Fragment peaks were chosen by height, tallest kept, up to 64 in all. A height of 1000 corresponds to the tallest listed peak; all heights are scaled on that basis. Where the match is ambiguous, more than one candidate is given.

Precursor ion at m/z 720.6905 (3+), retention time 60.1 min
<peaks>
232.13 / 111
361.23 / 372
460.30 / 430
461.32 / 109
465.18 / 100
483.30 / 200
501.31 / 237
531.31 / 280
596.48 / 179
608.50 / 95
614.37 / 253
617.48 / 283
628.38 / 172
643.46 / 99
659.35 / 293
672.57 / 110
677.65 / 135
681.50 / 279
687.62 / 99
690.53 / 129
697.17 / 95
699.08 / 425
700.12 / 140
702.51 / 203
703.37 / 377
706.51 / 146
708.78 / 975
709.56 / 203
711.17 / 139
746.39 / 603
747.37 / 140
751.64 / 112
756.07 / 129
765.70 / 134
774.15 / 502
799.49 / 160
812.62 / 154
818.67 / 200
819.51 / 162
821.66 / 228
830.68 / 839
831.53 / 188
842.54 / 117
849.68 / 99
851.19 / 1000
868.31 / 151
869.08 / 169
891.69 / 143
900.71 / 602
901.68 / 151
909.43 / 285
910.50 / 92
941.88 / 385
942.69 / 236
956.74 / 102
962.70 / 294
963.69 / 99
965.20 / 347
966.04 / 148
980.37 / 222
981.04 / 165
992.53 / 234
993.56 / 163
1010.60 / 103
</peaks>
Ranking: {"TVNSVIGQYSTTYSQAVEGR": "near certain, 99%"}
PTMs: none
Formula: C92H146N26O34
Theoretical neutral mass: 2159.0495 Da
Precursor mass error: +0.1 ppm
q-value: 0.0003
Observed mass: 2159.050 Da
Order not fixed by the main ion series: T1-V5, G7-Q8, Y9-T11, G19-R20
Ions assigned: 232.13 [y2]; 361.23 [y3]; 460.30 [y4]; 461.32 [y4 M+1]; 483.30 [b5-H2O]; 501.31 [b5]; 531.31 [y5]; 614.37 [b6]; 617.48 [b12-H2O 2+]; 659.35 [y6]; 681.50 [y12 2+]; 699.08 [b13-H2O 2+]; 746.39 [y7]; 747.37 [y7 M+1]; 751.64 [b14 2+]; 774.15 [y14 2+]; 799.49 [b8]; 830.68 [y15 2+]; 851.19 [b16 2+]; 900.71 [b17 2+]; 909.43 [y8]; 910.50 [y8 M+1]; 965.20 [b18 2+]; 992.53 [y9-H2O]; 1010.60 [y9]

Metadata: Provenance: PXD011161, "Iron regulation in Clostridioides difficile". Material from Clostridioides difficile 050-P50-2011 was analysed. The sample: material: cells (cytoplasmic proteome); genotype: wild type; treatment: low iron; dose: 0.2 µM iron; time: exponential growth phase; medium: Clostridium difficile minimal medium (CDMM). The sample was digested using trypsin. Fragmentation was carried out by CID, with LTQ Orbitrap Elite as the instrument. Fragment m/z values are accurate only to about 0.5.